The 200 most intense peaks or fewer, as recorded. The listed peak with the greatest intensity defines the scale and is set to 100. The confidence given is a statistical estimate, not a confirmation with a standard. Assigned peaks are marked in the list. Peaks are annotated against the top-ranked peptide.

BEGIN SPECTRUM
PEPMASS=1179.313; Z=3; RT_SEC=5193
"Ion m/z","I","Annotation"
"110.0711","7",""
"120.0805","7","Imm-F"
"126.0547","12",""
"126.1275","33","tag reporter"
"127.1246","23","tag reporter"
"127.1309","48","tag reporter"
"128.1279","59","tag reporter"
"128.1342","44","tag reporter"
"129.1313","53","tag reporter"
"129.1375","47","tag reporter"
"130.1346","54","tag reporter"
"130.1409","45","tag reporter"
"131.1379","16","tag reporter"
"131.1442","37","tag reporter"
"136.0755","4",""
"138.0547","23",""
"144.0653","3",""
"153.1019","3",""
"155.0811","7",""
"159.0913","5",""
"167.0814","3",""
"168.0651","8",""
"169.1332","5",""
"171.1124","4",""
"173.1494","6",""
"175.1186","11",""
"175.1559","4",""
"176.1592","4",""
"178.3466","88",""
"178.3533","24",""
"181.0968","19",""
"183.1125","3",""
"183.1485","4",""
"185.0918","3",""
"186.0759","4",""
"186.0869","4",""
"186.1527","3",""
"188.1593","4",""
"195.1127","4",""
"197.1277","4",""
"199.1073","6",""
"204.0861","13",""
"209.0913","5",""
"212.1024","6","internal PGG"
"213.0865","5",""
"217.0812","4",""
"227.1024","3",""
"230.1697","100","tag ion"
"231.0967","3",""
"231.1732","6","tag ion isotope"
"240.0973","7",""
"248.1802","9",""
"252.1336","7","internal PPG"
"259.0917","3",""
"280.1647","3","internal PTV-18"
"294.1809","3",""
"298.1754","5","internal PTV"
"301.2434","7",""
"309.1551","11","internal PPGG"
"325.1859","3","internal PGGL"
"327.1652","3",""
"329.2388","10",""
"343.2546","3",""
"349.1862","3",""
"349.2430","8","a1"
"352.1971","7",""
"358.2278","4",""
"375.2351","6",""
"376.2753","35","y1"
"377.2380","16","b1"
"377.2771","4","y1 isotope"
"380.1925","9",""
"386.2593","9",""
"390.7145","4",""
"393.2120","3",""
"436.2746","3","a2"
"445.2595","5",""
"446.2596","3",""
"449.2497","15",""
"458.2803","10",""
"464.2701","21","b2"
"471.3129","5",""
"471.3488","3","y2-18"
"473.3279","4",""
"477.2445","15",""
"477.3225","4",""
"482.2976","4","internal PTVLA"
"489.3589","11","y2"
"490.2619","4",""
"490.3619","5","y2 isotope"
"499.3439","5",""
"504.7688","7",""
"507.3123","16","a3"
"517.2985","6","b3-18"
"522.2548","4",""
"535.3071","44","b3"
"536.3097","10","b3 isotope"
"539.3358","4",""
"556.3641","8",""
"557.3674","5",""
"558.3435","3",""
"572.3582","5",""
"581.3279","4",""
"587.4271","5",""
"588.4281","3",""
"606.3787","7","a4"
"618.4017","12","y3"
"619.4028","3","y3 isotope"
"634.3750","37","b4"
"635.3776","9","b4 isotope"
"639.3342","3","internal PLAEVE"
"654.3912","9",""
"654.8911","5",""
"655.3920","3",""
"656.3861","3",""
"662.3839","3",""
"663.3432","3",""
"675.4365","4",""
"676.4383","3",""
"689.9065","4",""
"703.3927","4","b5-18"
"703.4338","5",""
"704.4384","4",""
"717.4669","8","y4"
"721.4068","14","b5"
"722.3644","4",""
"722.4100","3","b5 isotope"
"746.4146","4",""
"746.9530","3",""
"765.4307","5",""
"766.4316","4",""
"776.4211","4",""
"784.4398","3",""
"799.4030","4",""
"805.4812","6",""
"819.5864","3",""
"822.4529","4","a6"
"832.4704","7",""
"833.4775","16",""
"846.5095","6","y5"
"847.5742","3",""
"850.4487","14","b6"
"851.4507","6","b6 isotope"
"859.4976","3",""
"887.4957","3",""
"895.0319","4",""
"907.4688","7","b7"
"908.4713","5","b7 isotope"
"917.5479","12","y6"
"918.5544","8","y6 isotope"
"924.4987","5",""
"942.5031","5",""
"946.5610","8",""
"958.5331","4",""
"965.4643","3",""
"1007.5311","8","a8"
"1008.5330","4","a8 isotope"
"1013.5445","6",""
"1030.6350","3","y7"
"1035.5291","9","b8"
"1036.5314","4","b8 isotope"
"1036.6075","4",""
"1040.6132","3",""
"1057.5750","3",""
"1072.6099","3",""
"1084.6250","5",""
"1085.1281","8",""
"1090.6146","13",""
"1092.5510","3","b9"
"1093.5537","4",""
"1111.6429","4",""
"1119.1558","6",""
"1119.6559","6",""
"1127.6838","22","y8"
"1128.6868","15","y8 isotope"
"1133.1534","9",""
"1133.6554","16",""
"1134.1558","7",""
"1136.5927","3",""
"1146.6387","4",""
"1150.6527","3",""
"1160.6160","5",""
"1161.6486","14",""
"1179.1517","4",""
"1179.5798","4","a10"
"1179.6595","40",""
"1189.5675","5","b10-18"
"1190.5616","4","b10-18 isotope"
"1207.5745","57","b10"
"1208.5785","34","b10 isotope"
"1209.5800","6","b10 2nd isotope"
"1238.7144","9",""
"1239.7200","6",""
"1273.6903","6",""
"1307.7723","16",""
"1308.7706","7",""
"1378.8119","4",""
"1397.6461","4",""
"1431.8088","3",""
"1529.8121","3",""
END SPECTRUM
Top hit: [TMT6plex]-FSAVSEGQGDPPGGLAPTVLAPMPLAEVELK[TMT6plex]
Estimated probability: 90%
Bonds covered: 18 of 30 | Protein: GRIP1-associated protein 1 (GRIPAP1, Q4V328) | Location: 165-195 | Organism: Homo sapiens | Observed mass: 3534.917 Da

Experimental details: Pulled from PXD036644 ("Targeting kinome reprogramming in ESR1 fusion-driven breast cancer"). Organisms in this study: Homo sapiens and Mus musculus. Recorded for this sample: material: patient-derived xenograft tumor; clinical group: ER-positive breast cancer; fraction: 05. The enzyme used for digestion was trypsin. Mass spectrometer: LTQ Orbitrap. Fragmentation method: HCD.